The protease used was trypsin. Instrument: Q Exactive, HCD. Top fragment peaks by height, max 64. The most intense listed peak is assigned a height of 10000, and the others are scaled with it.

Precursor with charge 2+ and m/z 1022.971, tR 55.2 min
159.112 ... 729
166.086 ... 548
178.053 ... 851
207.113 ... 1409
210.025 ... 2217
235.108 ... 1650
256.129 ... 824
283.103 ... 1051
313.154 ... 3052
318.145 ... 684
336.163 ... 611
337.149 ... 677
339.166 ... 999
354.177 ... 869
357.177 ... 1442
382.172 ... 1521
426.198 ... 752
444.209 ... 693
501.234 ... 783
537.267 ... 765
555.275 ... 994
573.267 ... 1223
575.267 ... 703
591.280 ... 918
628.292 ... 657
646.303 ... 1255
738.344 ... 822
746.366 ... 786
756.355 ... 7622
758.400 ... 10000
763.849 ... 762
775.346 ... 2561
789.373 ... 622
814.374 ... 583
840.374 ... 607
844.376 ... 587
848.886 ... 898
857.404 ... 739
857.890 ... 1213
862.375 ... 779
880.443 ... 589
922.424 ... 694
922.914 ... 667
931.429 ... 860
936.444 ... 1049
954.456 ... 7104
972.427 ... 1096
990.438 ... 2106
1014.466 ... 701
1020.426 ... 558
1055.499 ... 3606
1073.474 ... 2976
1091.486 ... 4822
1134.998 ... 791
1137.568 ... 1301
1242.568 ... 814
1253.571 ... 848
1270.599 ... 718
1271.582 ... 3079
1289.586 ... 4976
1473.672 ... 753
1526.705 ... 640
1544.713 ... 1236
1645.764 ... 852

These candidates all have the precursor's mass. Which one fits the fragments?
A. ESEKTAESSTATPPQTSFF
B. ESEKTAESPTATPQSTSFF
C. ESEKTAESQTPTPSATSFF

It's C: ESEKTAESQTPTPSATSFF. Matching the b and y ions to the spectrum gives 10 for A, 10 for B and 18 for C.

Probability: 99%
Ion assignments: 166.086 = y1, 207.113 = int. SF-CO, 235.108 = int. SF, 256.129 = int. PSA, 313.154 = y2, 357.177 = int. TPSA, 382.172 = y3-H2O, 444.209 = int. PSATS, 501.234 = y4, 555.275 = int. PTPSAT, 575.267 = b5, 591.280 = int. PSATSF, 628.292 = b6-H2O, 646.303 = b6, 738.344 = y7-H2O, 756.355 = y7, 763.849 = b15-H2O^2+, 775.346 = b7, 814.374 = b16-H2O^2+, 844.376 = b8-H2O, 857.404 = y8, 857.890 = b17-H2O^2+, 862.375 = b8, 931.429 = b18-H2O^2+, 936.444 = y9-H2O, 954.456 = y9, 972.427 = b9-H2O, 990.438 = b9, 1014.466 = p-NH3^2+, 1055.499 = y10, 1073.474 = b10-H2O, 1091.486 = b10, 1253.571 = y12-NH3, 1270.599 = y12, 1271.582 = b12-H2O, 1289.586 = b12, 1473.672 = b14, 1526.705 = b15-H2O, 1544.713 = b15, 1645.764 = b16